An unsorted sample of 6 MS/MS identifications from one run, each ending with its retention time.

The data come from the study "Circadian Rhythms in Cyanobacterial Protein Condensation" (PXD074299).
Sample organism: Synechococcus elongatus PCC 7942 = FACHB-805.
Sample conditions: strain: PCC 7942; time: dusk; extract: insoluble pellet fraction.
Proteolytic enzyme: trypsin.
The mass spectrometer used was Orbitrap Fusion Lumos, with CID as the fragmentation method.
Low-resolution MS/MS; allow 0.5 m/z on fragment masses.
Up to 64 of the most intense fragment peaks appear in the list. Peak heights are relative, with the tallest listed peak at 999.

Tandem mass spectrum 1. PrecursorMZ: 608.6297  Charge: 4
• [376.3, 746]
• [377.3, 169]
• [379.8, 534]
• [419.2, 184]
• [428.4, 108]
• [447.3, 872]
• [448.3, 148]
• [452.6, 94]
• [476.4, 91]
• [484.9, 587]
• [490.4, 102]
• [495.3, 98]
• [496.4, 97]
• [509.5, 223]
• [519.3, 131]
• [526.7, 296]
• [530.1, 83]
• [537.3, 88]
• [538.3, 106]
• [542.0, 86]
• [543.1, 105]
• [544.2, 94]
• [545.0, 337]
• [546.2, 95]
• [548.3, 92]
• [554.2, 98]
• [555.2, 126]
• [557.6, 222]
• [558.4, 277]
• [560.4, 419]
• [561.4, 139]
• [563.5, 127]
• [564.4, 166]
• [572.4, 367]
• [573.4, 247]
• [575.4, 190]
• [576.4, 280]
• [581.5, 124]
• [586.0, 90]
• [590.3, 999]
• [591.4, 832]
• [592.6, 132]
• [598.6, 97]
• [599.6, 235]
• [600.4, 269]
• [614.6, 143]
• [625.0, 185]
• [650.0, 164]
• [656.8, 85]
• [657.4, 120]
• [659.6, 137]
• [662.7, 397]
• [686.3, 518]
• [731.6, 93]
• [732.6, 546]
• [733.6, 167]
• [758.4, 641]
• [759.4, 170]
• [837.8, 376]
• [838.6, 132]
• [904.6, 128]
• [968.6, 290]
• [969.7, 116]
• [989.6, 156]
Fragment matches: y1 376.3 | y2 447.3 | y3 560.4 | y4 659.6 | y12^2 732.6 | y14^2 837.8 | b4 657.4 | b5 758.4 | b7 968.6 | y1 13C 377.3 | y2 13C 448.3 | y3 13C 561.4 | b5 13C 759.4 | b7 13C 969.7
Plausible peptides:
1. (tmt)-GEQLTPLPPLPSLSLVLAK(tmt): 0.99
RT: 98.3 min

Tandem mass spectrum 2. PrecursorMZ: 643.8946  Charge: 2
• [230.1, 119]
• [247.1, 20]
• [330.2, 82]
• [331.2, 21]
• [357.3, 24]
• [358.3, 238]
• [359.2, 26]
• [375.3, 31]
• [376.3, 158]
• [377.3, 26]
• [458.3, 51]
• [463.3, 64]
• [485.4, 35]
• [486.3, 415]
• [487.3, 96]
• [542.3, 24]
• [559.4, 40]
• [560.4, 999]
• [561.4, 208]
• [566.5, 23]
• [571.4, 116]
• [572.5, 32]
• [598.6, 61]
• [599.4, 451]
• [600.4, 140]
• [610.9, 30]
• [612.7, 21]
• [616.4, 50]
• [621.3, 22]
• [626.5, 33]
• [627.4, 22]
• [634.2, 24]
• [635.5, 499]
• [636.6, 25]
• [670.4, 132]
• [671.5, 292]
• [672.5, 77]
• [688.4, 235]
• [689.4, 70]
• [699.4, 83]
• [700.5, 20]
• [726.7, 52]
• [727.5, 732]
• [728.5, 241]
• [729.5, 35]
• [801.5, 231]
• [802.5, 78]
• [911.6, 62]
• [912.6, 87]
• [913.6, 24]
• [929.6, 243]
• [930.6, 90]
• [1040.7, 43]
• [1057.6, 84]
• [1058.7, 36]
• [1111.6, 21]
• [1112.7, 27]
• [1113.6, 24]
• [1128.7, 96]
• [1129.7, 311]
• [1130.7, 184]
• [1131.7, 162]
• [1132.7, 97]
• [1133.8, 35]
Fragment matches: y1 376.3 | y2 463.3 | y3 560.4 | y4 688.4 | y5 801.5 | y6 929.6 | b1 358.3 | b2 486.3 | b3 599.4 | b4 727.5 | y3-H2O 542.3 | y4-H2O 670.4 | y4-NH3 671.5 | y6-NH3 912.6 | a1 330.2 | a2 458.3 | a3 571.4 | y1 13C 377.3 | b2 13C 487.3 | y3 13C 561.4 | b3 13C 600.4 | y4-NH3 13C 672.5 | y4 13C 689.4 | b4 13C 728.5 | y5 13C 802.5 | y6-NH3 13C 913.6 | y6 13C 930.6
Plausible peptides:
1. (tmt)-QQIQPSK(tmt): 0.99
RT: 55.0 min

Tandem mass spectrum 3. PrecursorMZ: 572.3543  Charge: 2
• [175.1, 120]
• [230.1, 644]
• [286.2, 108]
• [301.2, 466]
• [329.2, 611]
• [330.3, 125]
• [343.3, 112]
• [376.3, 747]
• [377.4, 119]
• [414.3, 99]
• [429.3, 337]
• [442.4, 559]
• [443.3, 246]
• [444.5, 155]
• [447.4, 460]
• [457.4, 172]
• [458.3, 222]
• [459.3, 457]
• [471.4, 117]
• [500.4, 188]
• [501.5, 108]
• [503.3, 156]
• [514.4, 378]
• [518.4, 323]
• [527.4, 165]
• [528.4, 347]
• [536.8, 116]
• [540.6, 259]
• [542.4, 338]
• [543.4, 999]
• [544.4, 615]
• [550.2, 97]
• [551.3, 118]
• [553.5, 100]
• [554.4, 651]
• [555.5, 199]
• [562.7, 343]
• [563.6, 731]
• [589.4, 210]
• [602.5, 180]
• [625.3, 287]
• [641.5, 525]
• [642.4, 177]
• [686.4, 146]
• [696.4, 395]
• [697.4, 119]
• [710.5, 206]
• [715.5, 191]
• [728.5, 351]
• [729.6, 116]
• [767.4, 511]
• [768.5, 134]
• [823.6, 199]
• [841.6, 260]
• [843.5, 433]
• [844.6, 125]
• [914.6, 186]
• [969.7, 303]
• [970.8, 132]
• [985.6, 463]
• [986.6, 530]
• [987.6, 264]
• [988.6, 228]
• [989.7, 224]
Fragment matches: y1 175.1 | y4 503.3 | y5 602.5 | y6 715.5 | y7 843.5 | b1 301.2 | b2 429.3 | b3 542.4 | b4 641.5 | b5 728.5 | b6 841.6 | b7 969.7 | y2-NH3 286.2 | b5-H2O 710.5 | b6-H2O 823.6 | a3 514.4 | parent-H2O^2 563.6 | b4 13C 642.4 | b5 13C 729.6 | y7 13C 844.6 | b7 13C 970.8
Plausible peptides:
1. (tmt)-AQIVSLQR: 0.99
RT: 62.3 min

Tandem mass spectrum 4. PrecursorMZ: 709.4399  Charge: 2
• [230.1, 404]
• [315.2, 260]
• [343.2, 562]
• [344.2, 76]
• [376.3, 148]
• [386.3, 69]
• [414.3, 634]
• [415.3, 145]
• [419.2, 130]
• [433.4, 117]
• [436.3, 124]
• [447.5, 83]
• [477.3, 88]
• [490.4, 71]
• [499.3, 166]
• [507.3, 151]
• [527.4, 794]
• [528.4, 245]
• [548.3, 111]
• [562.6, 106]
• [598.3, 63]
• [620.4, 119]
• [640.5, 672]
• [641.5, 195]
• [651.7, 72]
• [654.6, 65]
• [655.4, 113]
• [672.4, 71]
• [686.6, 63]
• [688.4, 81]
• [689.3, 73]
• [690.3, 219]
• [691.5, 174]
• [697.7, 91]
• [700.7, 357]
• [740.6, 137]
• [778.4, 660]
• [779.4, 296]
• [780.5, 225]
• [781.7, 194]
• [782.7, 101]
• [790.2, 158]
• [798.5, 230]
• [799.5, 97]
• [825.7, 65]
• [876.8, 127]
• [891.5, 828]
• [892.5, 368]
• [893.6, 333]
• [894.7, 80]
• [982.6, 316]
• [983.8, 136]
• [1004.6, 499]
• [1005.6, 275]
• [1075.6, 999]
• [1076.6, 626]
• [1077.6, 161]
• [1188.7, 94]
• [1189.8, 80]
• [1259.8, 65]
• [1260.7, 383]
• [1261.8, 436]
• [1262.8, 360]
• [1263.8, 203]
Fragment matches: y4 436.3 | y5 507.3 | y6 620.4 | y8 778.4 | y9 891.5 | y10 1004.6 | y11 1075.6 | b1 343.2 | b2 414.3 | b3 527.4 | b4 640.5 | b6 798.5 | b8 982.6 | y4-NH3 419.2 | y5-NH3 490.4 | y7-NH3 690.3 | a1 315.2 | a2 386.3 | a3 499.3 | parent-H2O^2 700.7 | b2 13C 415.3 | b3 13C 528.4 | b4 13C 641.5 | y8 13C 779.4 | b6 13C 799.5 | y9 13C 892.5 | b8 13C 983.8 | y10 13C 1005.6 | y11 13C 1076.6
Plausible peptides:
1. (tmt)-IAILASLAFGGR: 0.99
RT: 98.4 min

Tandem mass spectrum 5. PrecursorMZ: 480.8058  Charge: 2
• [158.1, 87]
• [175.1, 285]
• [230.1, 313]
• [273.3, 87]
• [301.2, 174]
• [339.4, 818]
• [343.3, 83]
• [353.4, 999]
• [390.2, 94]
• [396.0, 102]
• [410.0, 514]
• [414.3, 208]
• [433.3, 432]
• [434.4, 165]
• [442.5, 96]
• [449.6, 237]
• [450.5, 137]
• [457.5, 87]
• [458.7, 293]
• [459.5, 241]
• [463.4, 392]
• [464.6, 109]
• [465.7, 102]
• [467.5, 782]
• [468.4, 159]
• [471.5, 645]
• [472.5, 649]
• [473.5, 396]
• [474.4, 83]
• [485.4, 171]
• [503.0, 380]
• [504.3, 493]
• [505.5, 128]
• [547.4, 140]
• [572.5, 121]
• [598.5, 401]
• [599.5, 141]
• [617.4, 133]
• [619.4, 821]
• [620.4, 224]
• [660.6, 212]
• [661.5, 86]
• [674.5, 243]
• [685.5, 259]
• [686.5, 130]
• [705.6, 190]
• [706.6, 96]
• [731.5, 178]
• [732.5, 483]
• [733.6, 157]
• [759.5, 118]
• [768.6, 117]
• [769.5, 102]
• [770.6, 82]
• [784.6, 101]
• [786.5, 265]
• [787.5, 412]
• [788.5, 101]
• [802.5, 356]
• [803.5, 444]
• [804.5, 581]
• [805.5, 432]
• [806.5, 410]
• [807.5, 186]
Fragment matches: y1 175.1 | y5 547.4 | y6 660.6 | b1 301.2 | b2 414.3 | b3 485.4 | b4 598.5 | b5 685.5 | b6 786.5 | y1-NH3 158.1 | b6-H2O 768.6 | a1 273.3 | a3 457.5 | parent-H2O^2 471.5 | b4 13C 599.5 | y6 13C 661.5 | b5 13C 686.5
Plausible peptides:
1. (tmt)-AIALSTR: 0.95
RT: 59.9 min

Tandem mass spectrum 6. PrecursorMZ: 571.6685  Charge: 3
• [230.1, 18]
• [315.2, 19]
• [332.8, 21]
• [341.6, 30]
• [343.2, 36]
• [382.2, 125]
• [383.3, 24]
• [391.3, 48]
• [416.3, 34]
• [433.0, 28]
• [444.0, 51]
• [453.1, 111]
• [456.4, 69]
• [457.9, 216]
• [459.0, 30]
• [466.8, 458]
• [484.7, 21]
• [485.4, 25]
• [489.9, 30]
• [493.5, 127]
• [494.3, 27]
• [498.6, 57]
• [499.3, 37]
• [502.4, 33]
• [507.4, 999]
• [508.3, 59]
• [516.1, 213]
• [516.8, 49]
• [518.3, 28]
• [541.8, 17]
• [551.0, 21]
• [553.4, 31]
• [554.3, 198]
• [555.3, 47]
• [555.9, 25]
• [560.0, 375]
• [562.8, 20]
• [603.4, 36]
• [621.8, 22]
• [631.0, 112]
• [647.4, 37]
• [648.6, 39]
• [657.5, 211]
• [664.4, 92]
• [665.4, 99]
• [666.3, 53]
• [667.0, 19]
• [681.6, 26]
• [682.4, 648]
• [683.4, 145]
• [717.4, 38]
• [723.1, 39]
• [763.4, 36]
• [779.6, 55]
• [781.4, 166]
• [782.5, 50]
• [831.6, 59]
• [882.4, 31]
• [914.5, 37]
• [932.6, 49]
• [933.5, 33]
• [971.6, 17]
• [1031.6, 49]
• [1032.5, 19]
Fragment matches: y3 382.2 | y4 453.1 | y5 554.3 | y6 682.4 | y7 781.4 | y7^2 391.3 | y8 882.4 | y10^2 555.9 | b1 343.2 | b2 456.4 | b3 603.4 | b4 717.4 | b5 831.6 | b6 932.6 | b6^2 466.8 | b7 1031.6 | b7^2 516.1 | b9^2 631.0 | b11^2 723.1 | b12^2 779.6 | y6-H2O 664.4 | y6-NH3 665.4 | y7-H2O 763.4 | b6-H2O 914.5 | b6-H2O^2 457.9 | b7-H2O^2 507.4 | b10-H2O^2 657.5 | a1 315.2 | y3 13C 383.3 | y5 13C 555.3 | y6 13C 683.4 | y7 13C 782.5 | b6 13C 933.5 | b7 13C 1032.5
Plausible peptides:
1. (tmt)-ILFNNTVQTALIH: 0.99
RT: 84.5 min